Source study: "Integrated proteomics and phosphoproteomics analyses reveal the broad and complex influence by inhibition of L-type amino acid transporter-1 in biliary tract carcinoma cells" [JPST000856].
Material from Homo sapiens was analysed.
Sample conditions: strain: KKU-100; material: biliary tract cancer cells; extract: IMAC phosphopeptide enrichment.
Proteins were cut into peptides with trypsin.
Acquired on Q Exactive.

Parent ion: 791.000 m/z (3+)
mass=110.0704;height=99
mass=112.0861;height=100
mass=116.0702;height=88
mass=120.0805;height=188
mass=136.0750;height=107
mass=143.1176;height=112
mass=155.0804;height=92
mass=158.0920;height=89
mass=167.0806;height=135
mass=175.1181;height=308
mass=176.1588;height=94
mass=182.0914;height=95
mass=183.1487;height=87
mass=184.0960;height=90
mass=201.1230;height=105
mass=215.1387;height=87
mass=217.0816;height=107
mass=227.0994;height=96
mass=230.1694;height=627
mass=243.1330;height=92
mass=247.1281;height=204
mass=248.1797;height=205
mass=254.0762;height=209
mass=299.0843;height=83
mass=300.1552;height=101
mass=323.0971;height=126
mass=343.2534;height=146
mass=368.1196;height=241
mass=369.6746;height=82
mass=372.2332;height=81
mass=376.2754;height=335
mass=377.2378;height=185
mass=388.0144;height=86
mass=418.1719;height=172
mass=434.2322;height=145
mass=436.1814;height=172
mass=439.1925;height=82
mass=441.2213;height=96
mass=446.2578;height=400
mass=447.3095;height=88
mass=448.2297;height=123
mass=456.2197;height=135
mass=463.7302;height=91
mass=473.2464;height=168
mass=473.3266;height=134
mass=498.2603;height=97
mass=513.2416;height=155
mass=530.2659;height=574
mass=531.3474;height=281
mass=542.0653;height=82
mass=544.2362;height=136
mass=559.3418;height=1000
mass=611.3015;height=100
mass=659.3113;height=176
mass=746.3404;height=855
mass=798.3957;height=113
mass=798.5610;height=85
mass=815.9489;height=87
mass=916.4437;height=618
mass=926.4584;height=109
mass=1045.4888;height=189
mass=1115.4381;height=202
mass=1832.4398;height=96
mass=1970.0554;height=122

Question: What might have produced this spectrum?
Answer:
1) (+229.16)-FS(+79.97)LC(+57.02)S(+79.97)DNLEGISEGPSNR	confident

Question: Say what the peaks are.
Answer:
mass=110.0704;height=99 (none)
mass=112.0861;height=100 (immonium R-NH3)
mass=116.0702;height=88 (none)
mass=120.0805;height=188 (immonium F)
mass=136.0750;height=107 (none)
mass=143.1176;height=112 (none)
mass=155.0804;height=92 (int. GP)
mass=158.0920;height=89 (y1-NH3)
mass=167.0806;height=135 (none)
mass=175.1181;height=308 (y1)
mass=176.1588;height=94 (none)
mass=182.0914;height=95 (none)
mass=183.1487;height=87 (none)
mass=184.0960;height=90 (none)
mass=201.1230;height=105 (int. IS)
mass=215.1387;height=87 (int. LE-CO)
mass=217.0816;height=107 (int. SE)
mass=227.0994;height=96 (none)
mass=230.1694;height=627 (tag ion)
mass=243.1330;height=92 (int. LE)
mass=247.1281;height=204 (none)
mass=248.1797;height=205 (none)
mass=254.0762;height=209 (none)
mass=299.0843;height=83 (none)
mass=300.1552;height=101 (int. LEG)
mass=323.0971;height=126 (none)
mass=343.2534;height=146 (none)
mass=368.1196;height=241 (none)
mass=369.6746;height=82 (none)
mass=372.2332;height=81 (none)
mass=376.2754;height=335 (none)
mass=377.2378;height=185 (b1)
mass=388.0144;height=86 (none)
mass=418.1719;height=172 (none)
mass=434.2322;height=145 (none)
mass=436.1814;height=172 (none)
mass=439.1925;height=82 (none)
mass=441.2213;height=96 (none)
mass=446.2578;height=400 (b2-H3PO4)
mass=447.3095;height=88 (none)
mass=448.2297;height=123 (none)
mass=456.2197;height=135 (y4-NH3)
mass=463.7302;height=91 (none)
mass=473.2464;height=168 (y4)
mass=473.3266;height=134 (none)
mass=498.2603;height=97 (none)
mass=513.2416;height=155 (y5-NH3)
mass=530.2659;height=574 (y5)
mass=531.3474;height=281 (none)
mass=542.0653;height=82 (none)
mass=544.2362;height=136 (b2)
mass=559.3418;height=1000 (b3-H3PO4)
mass=611.3015;height=100 (none)
mass=659.3113;height=176 (y6)
mass=746.3404;height=855 (y7)
mass=798.3957;height=113 (none)
mass=798.5610;height=85 (none)
mass=815.9489;height=87 (none)
mass=916.4437;height=618 (y9)
mass=926.4584;height=109 (none)
mass=1045.4888;height=189 (y10)
mass=1115.4381;height=202 (b7-H3PO4)
mass=1832.4398;height=96 (none)
mass=1970.0554;height=122 (none)